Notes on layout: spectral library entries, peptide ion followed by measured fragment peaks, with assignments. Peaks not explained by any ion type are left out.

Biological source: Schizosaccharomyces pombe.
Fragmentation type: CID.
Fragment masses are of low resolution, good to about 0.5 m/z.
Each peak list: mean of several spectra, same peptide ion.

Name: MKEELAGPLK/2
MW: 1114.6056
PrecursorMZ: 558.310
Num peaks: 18
372.20 37 b3-NH3
389.30 30 b3
485.20 75 y5
486.30 4 y5 13C
500.20 6 b4-H2O
518.30 70 b4
549.30 27 prec-H2O++
598.30 56 y6
613.40 4 b5-H2O
631.40 100 b5
632.50 5 b5 13C
702.40 3 b6
727.40 28 y7
728.30 4 y7 13C
856.30 16 b8 or y8
951.40 4 b9-H2O
969.30 72 b9
970.40 4 b9 13C
Conf.: high, 99%